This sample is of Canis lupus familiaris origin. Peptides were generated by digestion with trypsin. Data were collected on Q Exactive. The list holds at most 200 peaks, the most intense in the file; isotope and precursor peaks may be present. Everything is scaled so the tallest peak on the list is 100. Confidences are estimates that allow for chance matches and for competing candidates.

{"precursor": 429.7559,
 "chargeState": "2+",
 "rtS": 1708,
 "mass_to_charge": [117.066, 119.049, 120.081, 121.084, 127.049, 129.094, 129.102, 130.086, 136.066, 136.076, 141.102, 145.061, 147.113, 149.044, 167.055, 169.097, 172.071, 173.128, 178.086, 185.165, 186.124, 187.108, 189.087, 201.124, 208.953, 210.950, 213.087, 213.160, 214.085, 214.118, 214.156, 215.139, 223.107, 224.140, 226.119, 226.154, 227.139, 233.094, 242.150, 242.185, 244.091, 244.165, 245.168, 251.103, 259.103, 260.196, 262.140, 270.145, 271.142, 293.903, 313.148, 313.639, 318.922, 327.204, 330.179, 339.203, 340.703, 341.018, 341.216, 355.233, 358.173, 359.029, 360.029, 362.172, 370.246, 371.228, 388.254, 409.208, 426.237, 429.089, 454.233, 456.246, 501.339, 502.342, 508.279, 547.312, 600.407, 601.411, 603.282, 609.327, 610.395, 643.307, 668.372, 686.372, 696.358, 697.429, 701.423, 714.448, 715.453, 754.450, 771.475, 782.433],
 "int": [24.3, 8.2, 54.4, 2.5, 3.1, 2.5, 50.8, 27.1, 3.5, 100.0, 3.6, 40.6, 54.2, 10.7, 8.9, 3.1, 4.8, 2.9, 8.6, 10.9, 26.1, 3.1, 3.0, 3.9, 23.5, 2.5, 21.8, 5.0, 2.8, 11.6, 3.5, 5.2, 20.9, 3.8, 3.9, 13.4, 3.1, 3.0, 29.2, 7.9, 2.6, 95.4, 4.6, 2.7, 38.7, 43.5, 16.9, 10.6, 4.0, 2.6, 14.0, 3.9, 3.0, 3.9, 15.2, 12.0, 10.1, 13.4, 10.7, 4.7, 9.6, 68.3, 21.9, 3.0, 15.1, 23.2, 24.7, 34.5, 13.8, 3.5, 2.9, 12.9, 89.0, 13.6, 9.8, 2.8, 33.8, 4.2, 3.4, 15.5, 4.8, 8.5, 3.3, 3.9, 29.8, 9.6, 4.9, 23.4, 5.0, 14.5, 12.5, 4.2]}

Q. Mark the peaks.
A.
* 117.066 = a2
* 127.049 = b2-18
* 129.102 = y1-18
* 130.086 = y1-17
* 145.061 = b2
* 147.113 = y1
* 242.185 = y2-18
* 259.103 = b3
* 260.196 = y2
* 271.142 = int GNV
* 327.204 = int NVL
* 330.179 = a4
* 341.216 = int VLQ
* 355.233 = int LQL
* 358.173 = b4
* 370.246 = y3-18
* 371.228 = y3-17
* 388.254 = y3
* 454.233 = b5-17
* 501.339 = y4
* 502.342 = y4 isotope
* 600.407 = y5
* 601.411 = y5 isotope
* 697.429 = y6-17
* 714.448 = y6
* 715.453 = y6 isotope
* 754.450 = y7-17
* 771.475 = y7

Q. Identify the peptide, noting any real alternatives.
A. SGNVLQLK (prob. 99%)

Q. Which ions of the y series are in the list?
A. y1, y2, y3, y4, y5, y6 and y7.

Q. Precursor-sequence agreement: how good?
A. Calculated m/z: 429.7558; error: +0.2 ppm.

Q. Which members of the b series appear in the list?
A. b2, b3 and b4.